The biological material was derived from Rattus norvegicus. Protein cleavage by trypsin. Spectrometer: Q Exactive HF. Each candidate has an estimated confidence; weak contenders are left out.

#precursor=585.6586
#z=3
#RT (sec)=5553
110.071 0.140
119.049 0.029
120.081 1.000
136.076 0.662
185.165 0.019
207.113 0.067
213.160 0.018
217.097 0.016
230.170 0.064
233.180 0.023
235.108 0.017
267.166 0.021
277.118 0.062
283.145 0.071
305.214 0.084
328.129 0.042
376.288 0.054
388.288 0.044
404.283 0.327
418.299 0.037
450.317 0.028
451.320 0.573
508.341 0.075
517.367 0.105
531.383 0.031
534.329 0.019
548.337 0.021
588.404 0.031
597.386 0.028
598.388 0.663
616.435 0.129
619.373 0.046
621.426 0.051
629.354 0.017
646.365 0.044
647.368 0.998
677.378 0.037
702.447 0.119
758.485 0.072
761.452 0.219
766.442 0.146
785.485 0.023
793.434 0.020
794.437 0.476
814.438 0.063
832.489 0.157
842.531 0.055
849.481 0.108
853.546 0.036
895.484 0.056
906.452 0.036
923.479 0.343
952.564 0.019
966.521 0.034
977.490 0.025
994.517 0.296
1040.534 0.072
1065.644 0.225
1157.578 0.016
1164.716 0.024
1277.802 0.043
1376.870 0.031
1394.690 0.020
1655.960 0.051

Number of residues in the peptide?
The peptide has 9 residues.

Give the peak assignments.
y1 451.320
y2 598.388
y3 761.452
y4 832.489
b1 404.283
b3 647.368
b4 794.437
b5 923.479
b6 994.517
b7 1157.578
b3-H2O 629.354
b5-NH3 906.452
b6-NH3 977.490
a1 376.288
a3 619.373
a4 766.442
a5 895.484
a6 966.521
internal AY-CO 207.113
internal AY 235.108
internal FE 277.118
Imm-F 120.081
Imm-Y 136.076
whole tag 305.214

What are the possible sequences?
[TMTpro]-VENFEAYFK[TMTpro]
How sure: very high, 99%
Likely co-fragmented peptide: [TMTpro]-LLGNM[Oxidation]IVIVLGHHLGK[TMTpro], charge 4, m/z 585.36; its peaks: y2 508.341, b2 531.383, b3 588.404, y3 621.426, b4 702.447, y4 758.485, b5 849.481, y6 952.564, y7 1065.644, y8 1164.716, y9 1277.802, y10 1376.870